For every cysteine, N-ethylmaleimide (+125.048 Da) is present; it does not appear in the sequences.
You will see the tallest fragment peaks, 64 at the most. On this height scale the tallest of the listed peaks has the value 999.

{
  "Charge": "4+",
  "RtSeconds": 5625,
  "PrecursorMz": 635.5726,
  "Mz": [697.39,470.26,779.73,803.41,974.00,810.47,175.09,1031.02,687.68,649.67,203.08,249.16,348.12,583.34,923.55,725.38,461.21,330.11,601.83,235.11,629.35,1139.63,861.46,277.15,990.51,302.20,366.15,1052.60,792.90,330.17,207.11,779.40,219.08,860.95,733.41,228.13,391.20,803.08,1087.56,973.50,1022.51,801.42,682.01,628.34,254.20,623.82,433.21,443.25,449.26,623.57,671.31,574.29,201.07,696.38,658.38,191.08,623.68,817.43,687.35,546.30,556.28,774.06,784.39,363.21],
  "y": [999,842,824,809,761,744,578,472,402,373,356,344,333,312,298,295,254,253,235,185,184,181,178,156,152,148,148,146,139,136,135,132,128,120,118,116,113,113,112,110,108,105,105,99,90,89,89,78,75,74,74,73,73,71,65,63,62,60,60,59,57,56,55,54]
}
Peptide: MAYINPEK(+8.01)AEEEK(+8.01)EQGNLFFK(+8.01)
Posterior probability: 99%
PTMs: a heavy SILAC label on K8, a heavy SILAC label on K13 and a heavy SILAC label on K21; Bond coverage: 12 of 20; Organism: Drosophila melanogaster; Observed mass: 2538.261 Da; Order not fixed by the main ion series: P6-E7, A9-E11, E12-K13, E14-Q15, G16-L18, F20-K21
Annotated peaks:
175.09	a2
203.08	b2
207.11	AY-CO internal
228.13	IN internal
235.11	AY internal
249.16	YI-CO internal
277.15	YI internal
302.20	y2
363.21	PEK(+8.01) internal
366.15	b3
391.20	YIN internal
449.26	y3
628.34	y10++
649.67	y16+++
687.68	y17+++
725.38	y18+++
733.41	y6
779.73	y19+++
784.39	y13-NH3++
792.90	y13++
803.41	y20+++
860.95	y14++
861.46	y14++ isotope
974.00	y16++
990.51	y8
1022.51	y17-NH3++
1031.02	y17++
1087.56	y18++

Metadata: The sample derives from Drosophila melanogaster. Sample conditions: strain: S2R+; material: cells; silac mix: Hakai knockdown (heavy) vs lacZ control knockdown (light), forward. The proteins had been digested by trypsin. The peptide ions were fragmented by HCD; the mass spectrometer was Q Exactive Plus.